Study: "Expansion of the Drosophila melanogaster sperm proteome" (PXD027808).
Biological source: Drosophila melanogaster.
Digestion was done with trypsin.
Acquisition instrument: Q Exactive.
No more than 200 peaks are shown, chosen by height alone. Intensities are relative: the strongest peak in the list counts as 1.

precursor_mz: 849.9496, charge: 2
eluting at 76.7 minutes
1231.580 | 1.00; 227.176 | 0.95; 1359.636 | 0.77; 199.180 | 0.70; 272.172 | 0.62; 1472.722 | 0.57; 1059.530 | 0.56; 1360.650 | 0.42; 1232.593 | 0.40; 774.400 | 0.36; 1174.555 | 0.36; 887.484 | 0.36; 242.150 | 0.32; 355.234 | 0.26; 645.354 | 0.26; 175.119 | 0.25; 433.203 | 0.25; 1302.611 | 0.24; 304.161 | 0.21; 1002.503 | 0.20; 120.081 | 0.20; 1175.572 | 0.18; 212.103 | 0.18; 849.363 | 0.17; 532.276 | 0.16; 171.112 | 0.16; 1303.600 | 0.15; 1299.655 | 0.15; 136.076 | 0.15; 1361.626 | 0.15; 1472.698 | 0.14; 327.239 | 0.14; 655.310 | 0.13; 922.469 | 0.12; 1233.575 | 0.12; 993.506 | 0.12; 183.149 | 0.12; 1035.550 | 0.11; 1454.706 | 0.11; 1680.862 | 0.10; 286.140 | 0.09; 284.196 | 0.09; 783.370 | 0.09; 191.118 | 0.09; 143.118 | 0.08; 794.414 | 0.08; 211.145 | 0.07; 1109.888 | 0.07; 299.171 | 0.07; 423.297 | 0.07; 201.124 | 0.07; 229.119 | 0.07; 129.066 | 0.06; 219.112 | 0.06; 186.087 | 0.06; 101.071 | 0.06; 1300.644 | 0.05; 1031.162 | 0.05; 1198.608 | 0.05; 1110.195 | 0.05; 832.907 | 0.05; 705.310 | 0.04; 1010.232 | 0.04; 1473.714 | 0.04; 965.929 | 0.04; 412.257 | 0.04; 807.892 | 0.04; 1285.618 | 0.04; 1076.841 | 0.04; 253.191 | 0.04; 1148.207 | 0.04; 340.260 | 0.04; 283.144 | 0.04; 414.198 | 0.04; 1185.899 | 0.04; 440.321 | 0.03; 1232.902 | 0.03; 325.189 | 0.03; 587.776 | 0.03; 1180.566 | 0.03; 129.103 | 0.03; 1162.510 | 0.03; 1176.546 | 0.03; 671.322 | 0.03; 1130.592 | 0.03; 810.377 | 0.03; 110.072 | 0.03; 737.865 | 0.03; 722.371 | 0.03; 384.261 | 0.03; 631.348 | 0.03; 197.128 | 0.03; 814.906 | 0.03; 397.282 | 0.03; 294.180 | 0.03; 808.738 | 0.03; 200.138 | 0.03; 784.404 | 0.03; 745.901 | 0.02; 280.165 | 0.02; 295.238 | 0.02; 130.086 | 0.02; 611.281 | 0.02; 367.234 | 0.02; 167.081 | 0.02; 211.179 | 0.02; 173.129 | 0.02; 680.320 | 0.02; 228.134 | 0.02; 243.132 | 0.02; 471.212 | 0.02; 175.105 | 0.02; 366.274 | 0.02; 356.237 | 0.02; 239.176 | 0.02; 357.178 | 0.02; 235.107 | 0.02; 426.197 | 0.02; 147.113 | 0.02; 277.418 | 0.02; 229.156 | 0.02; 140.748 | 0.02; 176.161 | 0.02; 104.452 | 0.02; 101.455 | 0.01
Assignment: LLIGAGN[Deamidated]GDIELVEER (prob. 0.99)
Mass error: +0.6 ppm
Intensity explained: 65%
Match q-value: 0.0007
Fragment ions:
ion	m/z
y1	175.119
y2	304.161
y3	433.203
y4	532.276
y5	645.354
y6	774.400
y7	887.484
y8	1002.503
y9	1059.530
y10	1174.555
y10^2+	587.776
y11	1231.580
y12	1302.611
y13	1359.636
y13^2+	680.320
y14	1472.722
b2	227.176
b3	340.260
b4	397.282
y13-H2O^2+	671.322
y14-H2O	1454.706
y15-H2O^2+	784.404
a2	199.180
int. GA-CO	101.071
int. GA	129.066
int. IG-CO	143.118
int. IG	171.112
int. GAG	186.087
int. DI-CO	201.124
int. DI	229.119
int. IGA	242.150
int. IE	243.132
int. LIG	284.196
int. GDI	286.140
int. IGAG	299.171
int. LIGA	355.234
int. LIGA isotope	356.237
y11 isotope	1232.593
y13 isotope	1360.650
y14 isotope	1473.714